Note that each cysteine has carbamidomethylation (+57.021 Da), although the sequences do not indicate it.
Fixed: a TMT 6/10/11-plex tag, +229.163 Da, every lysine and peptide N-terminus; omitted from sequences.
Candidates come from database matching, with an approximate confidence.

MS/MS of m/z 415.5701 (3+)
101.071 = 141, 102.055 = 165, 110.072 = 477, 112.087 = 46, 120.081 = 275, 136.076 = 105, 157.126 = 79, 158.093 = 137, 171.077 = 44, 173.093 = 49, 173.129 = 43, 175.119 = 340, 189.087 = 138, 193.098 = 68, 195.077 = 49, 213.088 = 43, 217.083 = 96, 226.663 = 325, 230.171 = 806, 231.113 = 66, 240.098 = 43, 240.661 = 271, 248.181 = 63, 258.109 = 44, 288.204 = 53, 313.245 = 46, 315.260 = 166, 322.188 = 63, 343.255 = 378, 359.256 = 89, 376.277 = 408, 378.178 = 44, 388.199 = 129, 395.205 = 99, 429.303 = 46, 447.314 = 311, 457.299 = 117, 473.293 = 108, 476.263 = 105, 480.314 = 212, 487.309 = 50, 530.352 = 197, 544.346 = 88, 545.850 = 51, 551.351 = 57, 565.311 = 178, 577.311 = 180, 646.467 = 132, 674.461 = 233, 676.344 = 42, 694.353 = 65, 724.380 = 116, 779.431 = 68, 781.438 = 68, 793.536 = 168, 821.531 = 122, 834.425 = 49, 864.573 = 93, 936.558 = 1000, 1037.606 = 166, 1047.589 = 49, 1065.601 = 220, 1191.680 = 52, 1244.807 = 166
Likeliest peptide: IHAEGLGYR
Reliability: confident, 99%
Formula: C53[13C]4H90N15[15N]O15 | Calculated monoisotopic mass: 1243.6876 Da | Share of listed intensity explained: 37% | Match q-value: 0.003 | Taxon: Homo sapiens | Measured neutral mass: 1243.688 Da
Peak assignments:
mz,ion
175.12,y1+
395.21,y3+
565.31,y5+
694.35,y6+
343.26,b1+
480.31,b2+
240.66,b2++
551.35,b3+
158.09,y1-NH3+
378.18,y3-NH3+
676.34,y6-H2O+
315.26,a1+
240.10,int AEG-H2O
258.11,int AEG
102.06,imm(E)
110.07,imm(H)
112.09,imm(R-NH3)
136.08,imm(Y)
230.17,intact tag

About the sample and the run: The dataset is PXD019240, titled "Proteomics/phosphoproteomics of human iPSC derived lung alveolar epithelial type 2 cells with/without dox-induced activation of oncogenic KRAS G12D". The sample under study is from Homo sapiens. The sample: strain: iPSC line with NKX2-1 GFP and SFTPC tdTomato reporters; material: iPSC-derived alveolar epithelial type 2 cells; genotype: doxycycline-inducible KRAS G12D in AAVS1; extract: whole proteome; tmt mix: doxycycline vs vehicle. The proteins were cleaved with trypsin. The mass spectrometer used for acquisition was Q Exactive HF-X. Processing: isotope clusters collapsed and converted to charge 1; other peaks left as measured.